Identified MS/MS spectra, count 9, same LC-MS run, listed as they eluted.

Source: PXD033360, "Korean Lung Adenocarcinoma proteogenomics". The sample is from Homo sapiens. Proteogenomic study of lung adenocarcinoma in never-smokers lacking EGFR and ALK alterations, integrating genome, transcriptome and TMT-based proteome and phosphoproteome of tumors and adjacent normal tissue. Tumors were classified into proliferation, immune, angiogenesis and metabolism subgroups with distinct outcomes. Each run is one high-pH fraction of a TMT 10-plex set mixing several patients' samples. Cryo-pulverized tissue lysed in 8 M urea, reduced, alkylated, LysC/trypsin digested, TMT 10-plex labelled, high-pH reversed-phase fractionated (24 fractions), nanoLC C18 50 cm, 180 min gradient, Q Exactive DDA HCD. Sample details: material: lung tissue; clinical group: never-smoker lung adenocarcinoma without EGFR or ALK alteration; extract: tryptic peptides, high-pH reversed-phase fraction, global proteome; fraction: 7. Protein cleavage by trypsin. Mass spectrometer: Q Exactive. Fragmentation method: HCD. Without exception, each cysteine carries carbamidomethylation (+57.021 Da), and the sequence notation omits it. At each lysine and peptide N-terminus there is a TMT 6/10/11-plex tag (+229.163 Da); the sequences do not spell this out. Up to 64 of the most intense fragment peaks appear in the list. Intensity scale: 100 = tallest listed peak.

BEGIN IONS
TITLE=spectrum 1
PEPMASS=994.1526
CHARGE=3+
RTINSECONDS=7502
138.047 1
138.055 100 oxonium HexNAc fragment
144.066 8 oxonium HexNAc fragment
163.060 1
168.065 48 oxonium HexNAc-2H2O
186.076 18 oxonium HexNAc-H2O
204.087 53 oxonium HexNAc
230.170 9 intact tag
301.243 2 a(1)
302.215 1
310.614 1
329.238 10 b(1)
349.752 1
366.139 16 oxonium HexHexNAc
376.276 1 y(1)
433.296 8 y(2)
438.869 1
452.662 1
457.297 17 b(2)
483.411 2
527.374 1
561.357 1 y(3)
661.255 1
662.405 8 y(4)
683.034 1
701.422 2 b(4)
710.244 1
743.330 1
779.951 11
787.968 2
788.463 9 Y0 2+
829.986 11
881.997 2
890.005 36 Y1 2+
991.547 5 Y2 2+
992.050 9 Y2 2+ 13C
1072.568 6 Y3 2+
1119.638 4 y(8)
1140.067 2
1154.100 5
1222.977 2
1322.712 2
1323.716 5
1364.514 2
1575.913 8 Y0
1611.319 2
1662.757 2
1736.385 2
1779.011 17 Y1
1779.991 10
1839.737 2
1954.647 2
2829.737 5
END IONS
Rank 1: VQPFNVTQGK carrying about 1404 Da of N-glycan of unsettled composition, taking the precursor as the M+1 isotope peak (0.90)

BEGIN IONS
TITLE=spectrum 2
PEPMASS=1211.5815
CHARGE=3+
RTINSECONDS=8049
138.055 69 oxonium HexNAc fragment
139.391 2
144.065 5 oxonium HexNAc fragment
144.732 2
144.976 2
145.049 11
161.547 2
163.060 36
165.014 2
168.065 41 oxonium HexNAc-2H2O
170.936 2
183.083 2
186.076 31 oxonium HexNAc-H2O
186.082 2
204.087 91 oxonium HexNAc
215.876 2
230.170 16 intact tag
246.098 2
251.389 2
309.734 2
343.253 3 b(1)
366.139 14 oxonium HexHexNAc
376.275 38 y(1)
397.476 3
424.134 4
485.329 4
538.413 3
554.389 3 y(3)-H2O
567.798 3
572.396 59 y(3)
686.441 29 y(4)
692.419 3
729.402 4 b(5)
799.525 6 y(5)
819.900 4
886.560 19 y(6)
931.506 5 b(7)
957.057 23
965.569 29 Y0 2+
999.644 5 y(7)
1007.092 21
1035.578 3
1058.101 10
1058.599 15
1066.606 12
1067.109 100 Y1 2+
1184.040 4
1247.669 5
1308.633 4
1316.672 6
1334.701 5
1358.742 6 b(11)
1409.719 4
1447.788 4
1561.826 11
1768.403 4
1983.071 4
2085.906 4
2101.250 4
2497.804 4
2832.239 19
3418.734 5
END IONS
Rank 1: LSQGN(+1702.58)TTLSINPVK (0.90)

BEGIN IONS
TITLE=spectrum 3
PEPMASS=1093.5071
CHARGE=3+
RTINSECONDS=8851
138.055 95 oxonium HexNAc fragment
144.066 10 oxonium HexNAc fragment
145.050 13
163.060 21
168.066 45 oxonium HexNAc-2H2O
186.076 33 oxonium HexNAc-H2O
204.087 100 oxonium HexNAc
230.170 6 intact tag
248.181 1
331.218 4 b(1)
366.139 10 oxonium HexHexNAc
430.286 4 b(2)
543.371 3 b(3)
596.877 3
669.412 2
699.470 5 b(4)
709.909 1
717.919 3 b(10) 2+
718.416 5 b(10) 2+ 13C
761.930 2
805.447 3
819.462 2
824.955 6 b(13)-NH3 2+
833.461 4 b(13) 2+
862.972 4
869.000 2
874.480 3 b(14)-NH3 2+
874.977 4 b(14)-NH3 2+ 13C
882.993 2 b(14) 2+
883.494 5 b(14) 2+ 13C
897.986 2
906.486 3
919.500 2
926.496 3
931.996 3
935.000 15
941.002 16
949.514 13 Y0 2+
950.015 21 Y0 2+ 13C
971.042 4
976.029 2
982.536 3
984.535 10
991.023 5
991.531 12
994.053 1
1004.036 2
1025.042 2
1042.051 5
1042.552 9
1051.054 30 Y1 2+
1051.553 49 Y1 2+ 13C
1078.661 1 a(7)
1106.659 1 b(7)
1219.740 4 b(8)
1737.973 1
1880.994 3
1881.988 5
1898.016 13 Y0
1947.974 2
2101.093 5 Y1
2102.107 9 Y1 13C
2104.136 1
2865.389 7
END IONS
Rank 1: TVIRPFYLTN(+1378.48)SSGVD picked at isotope +2 (0.90)

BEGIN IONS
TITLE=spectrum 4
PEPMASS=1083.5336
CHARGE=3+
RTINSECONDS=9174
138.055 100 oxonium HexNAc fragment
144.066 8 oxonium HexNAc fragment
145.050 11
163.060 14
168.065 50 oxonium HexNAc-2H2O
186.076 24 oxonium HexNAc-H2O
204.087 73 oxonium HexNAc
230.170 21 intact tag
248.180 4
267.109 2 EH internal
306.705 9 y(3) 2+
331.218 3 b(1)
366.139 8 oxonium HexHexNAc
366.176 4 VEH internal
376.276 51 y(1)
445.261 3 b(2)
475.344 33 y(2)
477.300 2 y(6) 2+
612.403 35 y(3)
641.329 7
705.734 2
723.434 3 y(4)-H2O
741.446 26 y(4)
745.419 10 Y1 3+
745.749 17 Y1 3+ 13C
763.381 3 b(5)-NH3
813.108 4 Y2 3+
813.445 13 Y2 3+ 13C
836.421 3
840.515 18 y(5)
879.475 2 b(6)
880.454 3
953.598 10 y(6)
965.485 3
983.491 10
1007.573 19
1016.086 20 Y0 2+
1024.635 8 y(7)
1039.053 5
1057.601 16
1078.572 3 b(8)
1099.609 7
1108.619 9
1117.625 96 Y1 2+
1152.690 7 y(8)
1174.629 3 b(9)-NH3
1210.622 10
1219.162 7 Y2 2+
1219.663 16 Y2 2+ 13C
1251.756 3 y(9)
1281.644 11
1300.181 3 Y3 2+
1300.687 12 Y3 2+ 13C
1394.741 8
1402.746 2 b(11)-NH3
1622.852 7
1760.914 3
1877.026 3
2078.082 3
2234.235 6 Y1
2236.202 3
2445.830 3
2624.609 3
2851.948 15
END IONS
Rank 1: TN(+1216.42)STFVQALVEHVK picked at isotope +1 (0.90)

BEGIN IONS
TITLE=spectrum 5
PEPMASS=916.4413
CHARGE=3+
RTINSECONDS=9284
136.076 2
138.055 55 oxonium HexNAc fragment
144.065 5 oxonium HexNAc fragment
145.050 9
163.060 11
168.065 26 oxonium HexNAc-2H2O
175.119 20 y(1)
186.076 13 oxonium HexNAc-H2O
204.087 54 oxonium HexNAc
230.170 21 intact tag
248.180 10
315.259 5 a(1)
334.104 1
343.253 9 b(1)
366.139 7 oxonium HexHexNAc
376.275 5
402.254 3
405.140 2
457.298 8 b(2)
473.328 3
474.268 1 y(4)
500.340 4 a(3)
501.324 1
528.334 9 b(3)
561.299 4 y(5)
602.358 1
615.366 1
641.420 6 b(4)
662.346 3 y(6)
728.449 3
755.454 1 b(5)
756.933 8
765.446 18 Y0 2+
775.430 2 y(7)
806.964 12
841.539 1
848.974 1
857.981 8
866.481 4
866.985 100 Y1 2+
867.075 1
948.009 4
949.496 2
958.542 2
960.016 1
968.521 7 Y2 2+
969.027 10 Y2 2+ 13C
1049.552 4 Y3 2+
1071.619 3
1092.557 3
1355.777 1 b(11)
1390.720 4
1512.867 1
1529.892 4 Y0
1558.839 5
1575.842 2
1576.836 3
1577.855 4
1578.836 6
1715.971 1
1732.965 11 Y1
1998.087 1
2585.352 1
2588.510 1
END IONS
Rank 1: LNAIN(+1216.42)ITSALDR picked at isotope +1 (0.90)

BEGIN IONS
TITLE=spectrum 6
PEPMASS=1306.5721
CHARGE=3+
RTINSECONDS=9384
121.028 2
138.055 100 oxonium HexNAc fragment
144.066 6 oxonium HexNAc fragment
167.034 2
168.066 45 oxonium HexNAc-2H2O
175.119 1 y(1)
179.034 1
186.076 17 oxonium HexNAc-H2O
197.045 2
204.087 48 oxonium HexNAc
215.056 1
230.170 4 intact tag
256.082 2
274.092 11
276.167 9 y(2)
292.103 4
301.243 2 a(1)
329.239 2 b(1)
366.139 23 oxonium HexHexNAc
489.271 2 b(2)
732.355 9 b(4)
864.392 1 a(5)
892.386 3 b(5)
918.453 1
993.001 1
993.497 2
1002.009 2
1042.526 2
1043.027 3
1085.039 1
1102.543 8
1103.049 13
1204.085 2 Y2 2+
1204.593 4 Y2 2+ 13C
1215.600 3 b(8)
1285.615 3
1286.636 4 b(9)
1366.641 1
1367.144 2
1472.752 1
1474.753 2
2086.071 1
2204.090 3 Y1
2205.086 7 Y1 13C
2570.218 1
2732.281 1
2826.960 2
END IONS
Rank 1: VCQDCPLLAPLNDTR carrying about 1915 Da of N-glycan of unsettled composition, taking the precursor as the M+2 isotope peak (0.90)

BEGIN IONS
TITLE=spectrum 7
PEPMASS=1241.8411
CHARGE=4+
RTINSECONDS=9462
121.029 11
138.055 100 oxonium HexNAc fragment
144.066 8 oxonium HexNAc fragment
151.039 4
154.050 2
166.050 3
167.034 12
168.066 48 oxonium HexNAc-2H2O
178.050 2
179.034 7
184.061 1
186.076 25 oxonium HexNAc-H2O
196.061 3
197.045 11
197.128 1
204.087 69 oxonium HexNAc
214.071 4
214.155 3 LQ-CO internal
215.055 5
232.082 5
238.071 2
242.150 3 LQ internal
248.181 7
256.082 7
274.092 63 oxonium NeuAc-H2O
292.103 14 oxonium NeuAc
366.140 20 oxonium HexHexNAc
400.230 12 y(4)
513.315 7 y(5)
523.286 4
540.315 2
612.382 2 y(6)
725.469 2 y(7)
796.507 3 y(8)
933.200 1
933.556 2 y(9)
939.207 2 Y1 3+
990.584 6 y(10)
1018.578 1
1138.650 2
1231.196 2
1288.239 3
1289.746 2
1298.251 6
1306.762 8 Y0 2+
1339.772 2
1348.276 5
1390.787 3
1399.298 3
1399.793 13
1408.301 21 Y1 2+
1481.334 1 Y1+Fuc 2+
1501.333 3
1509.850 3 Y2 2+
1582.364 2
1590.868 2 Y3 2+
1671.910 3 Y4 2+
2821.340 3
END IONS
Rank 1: QLINALQIN(+2350.83)NTAVGHALVLPAGR picked at isotope +1 (0.90)

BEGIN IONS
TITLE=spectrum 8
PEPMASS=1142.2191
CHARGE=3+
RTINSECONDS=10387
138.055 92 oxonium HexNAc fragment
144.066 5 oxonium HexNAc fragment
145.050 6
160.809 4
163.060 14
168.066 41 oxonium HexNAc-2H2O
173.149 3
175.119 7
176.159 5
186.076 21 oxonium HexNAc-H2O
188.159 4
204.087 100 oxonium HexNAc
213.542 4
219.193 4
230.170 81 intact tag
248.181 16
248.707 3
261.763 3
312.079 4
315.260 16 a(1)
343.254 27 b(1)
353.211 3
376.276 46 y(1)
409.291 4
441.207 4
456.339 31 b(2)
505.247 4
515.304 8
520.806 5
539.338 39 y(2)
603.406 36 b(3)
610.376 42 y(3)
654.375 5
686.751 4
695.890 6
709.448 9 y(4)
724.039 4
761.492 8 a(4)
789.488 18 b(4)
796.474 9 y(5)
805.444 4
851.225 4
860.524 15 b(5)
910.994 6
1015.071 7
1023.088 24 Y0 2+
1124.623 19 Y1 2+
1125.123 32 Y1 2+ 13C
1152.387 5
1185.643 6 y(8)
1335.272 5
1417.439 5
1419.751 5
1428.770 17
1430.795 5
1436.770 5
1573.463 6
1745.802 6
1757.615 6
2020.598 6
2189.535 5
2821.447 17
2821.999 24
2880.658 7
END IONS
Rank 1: ILFWAQN(+1378.48)FSVAYK picked at isotope +1 (0.90)

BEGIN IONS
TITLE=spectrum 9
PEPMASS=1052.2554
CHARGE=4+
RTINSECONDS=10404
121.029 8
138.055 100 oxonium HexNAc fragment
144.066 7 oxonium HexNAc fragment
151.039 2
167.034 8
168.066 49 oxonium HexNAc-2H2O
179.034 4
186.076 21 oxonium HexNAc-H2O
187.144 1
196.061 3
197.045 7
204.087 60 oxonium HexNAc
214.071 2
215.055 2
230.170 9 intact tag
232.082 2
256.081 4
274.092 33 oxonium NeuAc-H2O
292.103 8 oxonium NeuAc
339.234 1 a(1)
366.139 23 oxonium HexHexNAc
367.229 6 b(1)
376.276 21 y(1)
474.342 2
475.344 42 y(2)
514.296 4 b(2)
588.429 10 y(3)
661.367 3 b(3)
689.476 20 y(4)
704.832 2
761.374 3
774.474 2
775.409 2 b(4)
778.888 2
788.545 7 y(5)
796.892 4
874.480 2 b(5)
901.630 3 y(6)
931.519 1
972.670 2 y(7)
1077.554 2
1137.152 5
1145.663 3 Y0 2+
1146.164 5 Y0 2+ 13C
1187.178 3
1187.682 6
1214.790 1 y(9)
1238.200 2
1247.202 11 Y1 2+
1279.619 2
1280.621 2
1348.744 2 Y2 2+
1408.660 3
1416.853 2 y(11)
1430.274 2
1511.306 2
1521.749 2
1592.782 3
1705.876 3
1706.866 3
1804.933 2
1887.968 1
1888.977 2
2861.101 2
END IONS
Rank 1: HFFN(+1913.68)VSDELALVTIVK picked at isotope +2 (0.90)